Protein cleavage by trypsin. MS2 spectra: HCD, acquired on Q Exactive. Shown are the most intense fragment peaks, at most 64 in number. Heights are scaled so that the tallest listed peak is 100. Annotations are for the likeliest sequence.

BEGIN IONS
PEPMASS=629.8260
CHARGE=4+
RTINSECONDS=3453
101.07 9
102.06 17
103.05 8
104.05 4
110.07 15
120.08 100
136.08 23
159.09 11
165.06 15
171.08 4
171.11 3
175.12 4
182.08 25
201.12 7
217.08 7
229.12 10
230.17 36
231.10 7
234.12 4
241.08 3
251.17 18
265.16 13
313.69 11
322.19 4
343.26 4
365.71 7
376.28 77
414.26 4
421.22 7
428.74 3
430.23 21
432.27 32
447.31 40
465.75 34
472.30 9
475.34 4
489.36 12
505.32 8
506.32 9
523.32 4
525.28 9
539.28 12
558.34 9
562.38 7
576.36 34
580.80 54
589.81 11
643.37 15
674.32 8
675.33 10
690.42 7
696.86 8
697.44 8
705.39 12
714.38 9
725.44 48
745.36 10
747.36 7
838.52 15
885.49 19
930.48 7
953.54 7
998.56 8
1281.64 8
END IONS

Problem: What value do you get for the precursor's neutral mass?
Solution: By the relation M = (m/z − 1.00728) × 4, M is 2515.275 Da.

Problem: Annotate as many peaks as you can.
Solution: 376.28 y1+ +K(+229.16); 447.31 y2+ +A; 576.36 y3+ +E; 705.39 y4+ +E; 343.26 b1+ +(+229.16)-L; 506.32 b2+ +Y; 643.37 b3+ +H; 322.19 b3++; 365.71 b4++ +S; 430.23 b5++ +E; 930.48 b6+ +A; 465.75 b6++; 539.28 b7++ +F; 589.81 b8++ +T; 558.34 y3-H2O+; 421.22 b5-H2O++; 580.80 b8-H2O++; 201.12 int(TV); 217.08 int(SE); 231.10 int(TE); 102.06 immonium E; 110.07 immonium H; 120.08 immonium F; 136.08 immonium Y; 230.17 tag ion

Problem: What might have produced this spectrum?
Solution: (+229.16)-LYHSEAFTVNFGDTEEAK(+229.16) (confidence 0.99)